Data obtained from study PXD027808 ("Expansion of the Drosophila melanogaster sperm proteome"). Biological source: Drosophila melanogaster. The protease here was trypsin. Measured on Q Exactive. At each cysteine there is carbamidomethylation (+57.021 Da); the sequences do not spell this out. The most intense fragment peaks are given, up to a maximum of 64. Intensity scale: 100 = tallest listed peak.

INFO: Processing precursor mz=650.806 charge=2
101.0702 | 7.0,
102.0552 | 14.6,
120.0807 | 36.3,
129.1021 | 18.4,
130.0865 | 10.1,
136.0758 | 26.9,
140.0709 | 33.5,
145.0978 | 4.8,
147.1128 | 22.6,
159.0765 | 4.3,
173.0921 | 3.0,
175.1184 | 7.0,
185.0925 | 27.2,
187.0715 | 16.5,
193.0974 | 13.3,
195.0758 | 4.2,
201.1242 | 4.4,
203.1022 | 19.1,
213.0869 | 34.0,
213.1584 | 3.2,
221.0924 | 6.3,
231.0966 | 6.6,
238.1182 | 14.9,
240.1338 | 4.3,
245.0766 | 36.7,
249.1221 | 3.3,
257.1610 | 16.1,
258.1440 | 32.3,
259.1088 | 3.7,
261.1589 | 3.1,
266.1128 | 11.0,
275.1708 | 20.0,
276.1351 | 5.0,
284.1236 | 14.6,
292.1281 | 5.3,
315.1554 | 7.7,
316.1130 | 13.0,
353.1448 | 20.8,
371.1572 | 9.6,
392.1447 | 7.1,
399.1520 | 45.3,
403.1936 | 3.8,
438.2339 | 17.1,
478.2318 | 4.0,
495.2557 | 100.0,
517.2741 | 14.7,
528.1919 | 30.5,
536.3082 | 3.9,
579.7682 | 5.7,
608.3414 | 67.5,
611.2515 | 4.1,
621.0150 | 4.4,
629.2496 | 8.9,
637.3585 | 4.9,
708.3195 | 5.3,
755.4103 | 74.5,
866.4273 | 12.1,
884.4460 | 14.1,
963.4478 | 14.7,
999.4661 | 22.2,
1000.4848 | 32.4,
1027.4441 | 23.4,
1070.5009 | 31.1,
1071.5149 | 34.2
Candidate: ETADEFLGYQK
Probability: 0.99
Alternatives: none close
Elemental formula: C58H85N13O21
Bonds covered: 9 of 10
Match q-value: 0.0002
Ions assigned: imm Q = 101.0702, a1 = 102.0552, imm F = 120.0807, y1-H2O = 129.1021, y1-NH3 = 130.0865, imm Y = 136.0758, TA-CO internal = 145.0978, y1 = 147.1128, AD-CO internal = 159.0765, TA internal = 173.0921, AD internal = 187.0715, GY-CO internal = 193.0974, a2 = 203.1022, b2-H2O = 213.0869, GY internal = 221.0924, b2 = 231.0966, DE internal = 245.0766, y2-H2O = 257.1610, y2-NH3 = 258.1440, FL internal = 261.1589, y2 = 275.1708, b3-H2O = 284.1236, YQ internal = 292.1281, ADE internal = 316.1130, DEF internal = 392.1447, b4-H2O = 399.1520, y3 = 438.2339, y4-NH3 = 478.2318, y4 = 495.2557, b5-H2O = 528.1919, y5 = 608.3414, y6 = 755.4103, y7-H2O = 866.4273, y7 = 884.4460, y8 = 999.4661, y9 = 1070.5009